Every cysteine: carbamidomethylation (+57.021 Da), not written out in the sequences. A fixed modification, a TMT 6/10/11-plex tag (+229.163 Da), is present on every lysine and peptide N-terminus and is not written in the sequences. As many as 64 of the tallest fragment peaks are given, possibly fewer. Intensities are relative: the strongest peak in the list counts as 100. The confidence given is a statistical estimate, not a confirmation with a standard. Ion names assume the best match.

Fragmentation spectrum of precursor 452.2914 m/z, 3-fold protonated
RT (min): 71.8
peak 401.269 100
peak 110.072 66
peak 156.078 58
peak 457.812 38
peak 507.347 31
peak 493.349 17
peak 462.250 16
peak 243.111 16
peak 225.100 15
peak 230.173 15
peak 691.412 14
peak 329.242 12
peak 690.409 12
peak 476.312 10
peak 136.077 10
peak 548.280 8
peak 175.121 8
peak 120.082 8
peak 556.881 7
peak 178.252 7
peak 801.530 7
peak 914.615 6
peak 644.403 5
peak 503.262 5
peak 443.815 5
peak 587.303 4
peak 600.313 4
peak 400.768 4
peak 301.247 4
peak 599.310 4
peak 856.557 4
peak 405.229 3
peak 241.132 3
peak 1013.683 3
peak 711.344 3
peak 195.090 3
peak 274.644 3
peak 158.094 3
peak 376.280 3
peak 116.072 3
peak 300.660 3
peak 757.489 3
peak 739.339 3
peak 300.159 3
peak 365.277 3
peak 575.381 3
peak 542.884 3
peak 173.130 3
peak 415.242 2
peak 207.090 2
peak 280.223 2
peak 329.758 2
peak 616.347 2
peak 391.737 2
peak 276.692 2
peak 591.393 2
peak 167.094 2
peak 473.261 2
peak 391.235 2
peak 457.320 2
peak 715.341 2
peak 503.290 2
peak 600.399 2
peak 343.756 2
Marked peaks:
- 156.08: y1 +H
- 243.11: y2 +S
- 343.76: b2(2+) +KV
- 801.53: b3 +D
- 401.27: b3(2+)
- 914.62: b4 +L
- 457.81: b4(2+)
- 1013.68: b5 +V
- 507.35: b5(2+)
- 556.88: b6(2+) +V
- 600.40: b7(2+) +S
- 225.10: y2-18
- 591.39: b7-18(2+)
- 110.07: immonium H
- 230.17: whole tag
Interpretation: KVDLVVSH
Chance of being right: 0.98
Modifications: only the fixed ones; Monoisotopic mass: 1353.8386 Da; Precursor mass error: +10.2 ppm; Cleavages seen: 6 of 7; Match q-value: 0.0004; Precursor neutral mass: 1353.852 Da

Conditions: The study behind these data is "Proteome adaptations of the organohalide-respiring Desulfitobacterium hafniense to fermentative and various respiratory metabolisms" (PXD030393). Species of origin: Desulfitobacterium hafniense DCB-2. The sample: strain: DCB-2; material: cells; extract: OFF-Gel peptide fraction; fraction: 10. Protein digestion was performed with trypsin. How were the spectra acquired? On Orbitrap Fusion Lumos, using HCD.